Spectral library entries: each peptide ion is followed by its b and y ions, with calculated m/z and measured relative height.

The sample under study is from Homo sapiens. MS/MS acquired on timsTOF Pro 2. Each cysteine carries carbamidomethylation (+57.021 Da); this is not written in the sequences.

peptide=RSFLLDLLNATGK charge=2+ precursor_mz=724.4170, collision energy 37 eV
- 376.219 99 y4
- 391.209 41 b3
- 490.262 61 y5
- 603.346 44 y6
- 617.377 78 b5
- 716.430 72 y7
- 732.404 78 b6
- 831.457 54 y8
- 845.488 16 b7
- 944.541 30 y9
- 958.572 100 b8
- 1072.615 30 b9
- 1143.652 46 b10
- 1204.694 59 y11
- 1244.700 58 b11
- 1301.721 37 b12

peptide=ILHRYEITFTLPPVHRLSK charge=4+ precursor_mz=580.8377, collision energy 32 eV
- 320.698 7 y5^2
- 406.724 43 b6^2
- 418.759 35 y7^2
- 463.266 5 b7^2
- 467.285 33 y8^2
- 503.330 19 y4
- 513.790 21 b8^2
- 520.335 18 b4
- 523.827 29 y9^2
- 574.351 30 y10^2
- 587.324 21 b9^2
- 637.848 32 b10^2
- 640.389 13 y5
- 647.885 32 y11^2
- 683.399 27 b5
- 694.390 21 b11^2
- 698.409 15 y12^2
- 739.457 19 y6
- 791.443 20 b13^2
- 812.441 14 b6
- 819.472 22 y14^2
- 836.510 100 y7
- 925.525 13 b7
- 933.563 15 y8
- 987.557 18 b16^2
- 1026.573 18 b8
- 1046.647 11 y9
- 1147.695 11 y10
- 1173.641 13 b9
- 1274.689 18 b10
- 1387.773 9 b11

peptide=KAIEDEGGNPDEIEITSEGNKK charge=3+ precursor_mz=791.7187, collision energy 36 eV
- 279.150 4 b5^2
- 438.743 46 y8^2
- 442.266 32 b4
- 446.272 60 y4
- 503.264 50 y9^2
- 557.293 27 b5
- 559.806 45 y10^2
- 563.754 63 b11^2
- 575.315 33 y5
- 624.328 34 y11^2
- 628.276 84 b12^2
- 662.347 89 y6
- 681.841 55 y12^2
- 684.818 30 b13^2
- 686.336 35 b6
- 730.367 42 y13^2
- 743.357 26 b7
- 749.339 48 b14^2
- 763.394 97 y7
- 787.389 20 y14^2
- 800.378 66 b8
- 805.881 43 b15^2
- 844.410 34 y16^2
- 856.405 72 b16^2
- 876.479 80 y8
- 908.932 22 y17^2
- 914.421 59 b9
- 966.445 32 y18^2
- 1005.521 100 y9
- 1030.966 36 y19^2
- 1087.508 48 y20^2
- 1118.605 26 y10
- 1123.027 34 y21^2
- 1126.501 17 b11
- 1247.648 19 y11
- 1255.544 34 b12
- 1368.628 38 b13
- 1610.754 19 b15

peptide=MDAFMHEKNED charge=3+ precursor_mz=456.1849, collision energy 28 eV
- 505.225 70 y4
- 560.740 100 y9^2
- 618.253 77 y10^2
- 634.268 76 y5
- 771.327 66 y6
- 902.367 51 y7

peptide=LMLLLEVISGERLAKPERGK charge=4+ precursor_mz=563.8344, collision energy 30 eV
- 245.132 43 b2
- 358.216 41 b3
- 471.300 71 b4
- 586.331 47 y5
- 620.860 75 y11^2
- 664.376 63 y12^2
- 713.427 40 b6
- 714.426 39 y6
- 720.918 51 y13^2
- 812.495 56 b7
- 834.973 40 y15^2
- 882.526 54 b16^2
- 891.515 38 y16^2
- 948.057 100 y17^2
- 1004.599 46 y18^2